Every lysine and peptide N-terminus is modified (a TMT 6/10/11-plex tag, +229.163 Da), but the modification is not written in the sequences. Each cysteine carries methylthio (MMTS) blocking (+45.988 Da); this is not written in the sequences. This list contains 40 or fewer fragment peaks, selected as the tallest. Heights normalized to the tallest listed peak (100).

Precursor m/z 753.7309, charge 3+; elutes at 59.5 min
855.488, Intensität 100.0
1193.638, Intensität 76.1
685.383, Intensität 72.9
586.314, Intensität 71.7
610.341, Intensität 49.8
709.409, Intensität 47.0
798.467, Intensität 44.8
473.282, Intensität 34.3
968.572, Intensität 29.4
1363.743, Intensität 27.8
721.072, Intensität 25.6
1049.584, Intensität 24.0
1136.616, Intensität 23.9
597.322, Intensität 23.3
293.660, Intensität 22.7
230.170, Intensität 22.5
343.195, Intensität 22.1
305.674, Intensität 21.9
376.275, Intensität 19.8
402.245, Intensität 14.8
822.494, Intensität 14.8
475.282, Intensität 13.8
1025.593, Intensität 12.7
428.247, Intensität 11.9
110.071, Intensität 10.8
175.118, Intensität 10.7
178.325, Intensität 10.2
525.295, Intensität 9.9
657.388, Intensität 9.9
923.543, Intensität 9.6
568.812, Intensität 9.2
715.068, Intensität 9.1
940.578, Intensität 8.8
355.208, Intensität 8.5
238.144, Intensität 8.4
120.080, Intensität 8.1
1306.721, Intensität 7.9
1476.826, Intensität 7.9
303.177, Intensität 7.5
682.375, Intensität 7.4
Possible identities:
#1 NNQVLGIGSGS[Phospho]TIVHAVQR: 0.95
Theoretical neutral mass: 2258.1735 Da
Mass error: -1.2 ppm
Share of listed intensity explained: 87%
Cleavages seen: 14 of 18
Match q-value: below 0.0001
From protein: Ribose-5-phosphate isomerase (Rpia, P47968)
Position in protein: 89-107
Measured neutral mass: 2258.171 Da
Residues whose order the peaks leave open: N1-Q3, S9-S11
Assigned peaks:
immonium H 110.071
y1 175.118
whole tag 230.170
y2 303.177
y5++ 305.674
y6++ 355.208
y3 402.245
y4 473.282
y10-H3PO4++ 525.295
y11-H3PO4++ 568.812
b3 586.314
y12-H3PO4++ 597.322
y5 610.341
a4 657.388
y14-H3PO4++ 682.375
b4 685.383
y6 709.409
precursor-H3PO4+++ 721.072
b5 798.467
y7 822.494
b6 855.488
y8 923.543
a7 940.578
b7 968.572
b8 1025.593
y10-H3PO4 1049.584
y11-H3PO4 1136.616
y12-H3PO4 1193.638
y13-H3PO4 1306.721
y14-H3PO4 1363.743
y15-H3PO4 1476.826

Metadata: Organism of origin: Mus musculus. Experimental condition: strain: C57BL/6J; material: quadriceps muscle; extract: TiO2 phosphopeptide enrichment (acetyl-lysine flow-through); sex: female; mixed groups: young, aged, aged + Corylin, pooled reference. Protease used: trypsin. Recorded on Orbitrap Fusion Lumos.